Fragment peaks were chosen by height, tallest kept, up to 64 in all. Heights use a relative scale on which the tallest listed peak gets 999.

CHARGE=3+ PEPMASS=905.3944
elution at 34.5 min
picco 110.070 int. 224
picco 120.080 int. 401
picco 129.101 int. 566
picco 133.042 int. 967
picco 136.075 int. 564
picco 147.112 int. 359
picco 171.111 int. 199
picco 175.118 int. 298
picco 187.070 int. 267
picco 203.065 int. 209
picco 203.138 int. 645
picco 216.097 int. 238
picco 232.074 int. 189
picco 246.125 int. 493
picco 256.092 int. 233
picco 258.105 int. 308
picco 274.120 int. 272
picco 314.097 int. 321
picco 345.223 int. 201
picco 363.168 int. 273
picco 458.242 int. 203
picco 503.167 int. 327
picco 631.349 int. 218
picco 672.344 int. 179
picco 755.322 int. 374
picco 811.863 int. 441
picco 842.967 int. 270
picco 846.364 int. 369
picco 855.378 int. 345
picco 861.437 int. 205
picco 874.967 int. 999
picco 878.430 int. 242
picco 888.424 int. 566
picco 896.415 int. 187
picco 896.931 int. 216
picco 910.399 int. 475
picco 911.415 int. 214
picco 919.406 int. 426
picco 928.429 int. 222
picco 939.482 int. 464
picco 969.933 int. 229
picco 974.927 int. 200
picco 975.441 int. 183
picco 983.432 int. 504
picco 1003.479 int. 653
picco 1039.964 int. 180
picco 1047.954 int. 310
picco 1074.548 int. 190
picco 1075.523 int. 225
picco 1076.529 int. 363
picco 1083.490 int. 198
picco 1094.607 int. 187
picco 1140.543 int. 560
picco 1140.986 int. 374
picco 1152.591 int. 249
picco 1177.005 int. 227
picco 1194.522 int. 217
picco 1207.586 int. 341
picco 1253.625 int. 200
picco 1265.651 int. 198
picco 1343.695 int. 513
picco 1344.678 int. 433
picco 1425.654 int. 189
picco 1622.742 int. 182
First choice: DSEGNPTMKPHWEISQQEADAC[Carbamidomethyl]LA
How sure: 99%
Formula: C113H172N32O42S2 | Mass error: -5.0 ppm | Share of listed intensity explained: 36% | Backbone bonds with an ion: 13 of 23 | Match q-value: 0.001 | Precursor neutral mass: 2713.161 Da | Peptide ends: one end was not made by the enzyme
Peak assignments:
110.070: imm(H)
133.042: imm(C(cam))
203.065: b2
203.138: y2
258.105: int ADA
314.097: b3-H2O
363.168: y3
458.242: int PTMK
503.167: b5
755.322: b13 2+
811.863: b14 2+
846.364: b15-H2O 2+
855.378: b15 2+
910.399: b16-H2O 2+
919.406: b16 2+
974.927: b17-NH3 2+
983.432: b17 2+
1047.954: b18 2+
1083.490: b19 2+
1140.986: b20 2+
1194.522: b11

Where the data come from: The study tests how 312 therapeutic compounds affect the metaproteomes of six ex vivo cultured human gut microbiota, looking at functional redundancy and antimicrobial resistance proteins. This deposit holds two label-free runs from the drug-screen plates. Sample conditions: organism: human gut metagenome; material: feces (ex vivo cultured gut microbiota). The digest was prepared with trypsin. The instrument in this experiment was Orbitrap Exploris 480; ions were fragmented by HCD.